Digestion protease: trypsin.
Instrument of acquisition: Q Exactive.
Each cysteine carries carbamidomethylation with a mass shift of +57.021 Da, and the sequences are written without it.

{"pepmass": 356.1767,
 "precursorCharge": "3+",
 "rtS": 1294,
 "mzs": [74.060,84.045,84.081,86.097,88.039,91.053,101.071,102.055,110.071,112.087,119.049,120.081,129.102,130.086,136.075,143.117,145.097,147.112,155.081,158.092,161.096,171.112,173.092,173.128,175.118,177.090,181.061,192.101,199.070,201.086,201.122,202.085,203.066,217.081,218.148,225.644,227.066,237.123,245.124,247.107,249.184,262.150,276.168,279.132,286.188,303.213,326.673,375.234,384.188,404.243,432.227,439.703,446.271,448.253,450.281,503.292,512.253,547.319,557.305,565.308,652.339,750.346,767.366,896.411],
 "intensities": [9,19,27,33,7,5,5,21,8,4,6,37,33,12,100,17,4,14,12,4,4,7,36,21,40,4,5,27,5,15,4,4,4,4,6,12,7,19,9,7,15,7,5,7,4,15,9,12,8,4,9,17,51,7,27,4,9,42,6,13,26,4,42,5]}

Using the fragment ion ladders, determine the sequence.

Precursor at m/z 356.1767 and 3+, hence neutral mass 1065.508 Da.

Start at 19.018 (water plus a proton) and follow the y series from the C-terminus:
y1 175.118: +156.100 = R
y2 303.213: +128.095 = K
y3 450.281: +147.068 = F
y4 565.308: +115.027 = D
y5 652.339: +87.031 = S
y6 767.366: +115.027 = D
y7 896.411: +129.045 = E
How far from the last y ion to MH+? 170.10 = possibly A + V, or G + L/I

Partial sequence: [170.10 Da]EDSDFKR.

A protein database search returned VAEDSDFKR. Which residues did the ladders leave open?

The gap of 170.10 is VA, calculated 170.106.
The peptide's calculated mass is 1065.509 Da.

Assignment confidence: 99%
Peaks accounted for: y6 = 767.366; y1 = 175.118; immonium F = 120.081; y3 = 450.281; immonium K-NH3 = 84.081; y5 = 652.339; immonium E = 102.055; immonium E-H2O = 84.045; y7-H2O²⁺ = 439.703; a2 = 143.117; y2 = 303.213; y4 = 565.308; y3²⁺ = 225.644; y5²⁺ = 326.673; y6²⁺ = 384.188; immonium D = 88.039; b2 = 171.112; y7 = 896.411; y2-NH3 = 286.188; y6-NH3 = 750.346; immonium R-NH3 = 112.087; y1-NH3 = 158.092